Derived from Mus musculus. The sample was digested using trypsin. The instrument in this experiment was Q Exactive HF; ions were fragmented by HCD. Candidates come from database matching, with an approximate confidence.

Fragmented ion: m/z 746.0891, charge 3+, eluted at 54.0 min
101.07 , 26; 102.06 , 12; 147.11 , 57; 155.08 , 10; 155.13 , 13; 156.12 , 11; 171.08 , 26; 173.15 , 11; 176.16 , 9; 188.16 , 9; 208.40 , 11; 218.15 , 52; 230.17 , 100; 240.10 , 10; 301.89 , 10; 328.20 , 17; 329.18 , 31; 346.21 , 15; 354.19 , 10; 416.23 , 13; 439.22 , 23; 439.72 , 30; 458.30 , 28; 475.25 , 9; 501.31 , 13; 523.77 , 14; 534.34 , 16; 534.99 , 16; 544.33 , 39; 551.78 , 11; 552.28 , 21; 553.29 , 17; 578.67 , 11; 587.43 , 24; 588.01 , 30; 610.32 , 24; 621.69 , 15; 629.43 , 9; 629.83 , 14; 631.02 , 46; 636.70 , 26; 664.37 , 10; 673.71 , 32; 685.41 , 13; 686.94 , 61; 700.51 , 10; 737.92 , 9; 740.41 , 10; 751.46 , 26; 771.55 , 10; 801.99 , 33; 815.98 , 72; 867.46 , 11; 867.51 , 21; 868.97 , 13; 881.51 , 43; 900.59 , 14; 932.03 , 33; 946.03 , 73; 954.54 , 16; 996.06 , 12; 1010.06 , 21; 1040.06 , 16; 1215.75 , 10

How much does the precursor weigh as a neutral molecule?
Take the m/z, subtract 1.00728, multiply what remains by 3, and you get 2235.245 Da.

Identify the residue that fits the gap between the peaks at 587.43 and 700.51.
The spacing comes out at 113.08. That corresponds to leucine or isoleucine (L/I), residue mass 113.08.

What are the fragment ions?
b1 +[+229.1629]-K[+229.1629]	587.43
b2 +L	700.51
b3 +A	771.55
b4 +E	900.59
b5^2 +K[+229.1629]	629.43
b6^2 +D	686.94
b7^2 +E	751.46
b8^2 +E	815.98
parent-NH3^3	740.41
Imm-E	102.06
intact tag	230.17

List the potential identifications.
1) [+229.1629]-K[+229.1629]LAEK[+229.1629]DEECTNLR - 0.99

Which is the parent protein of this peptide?
Myosin-7B (Myh7b, A2AQP0), residues 1582 to 1594.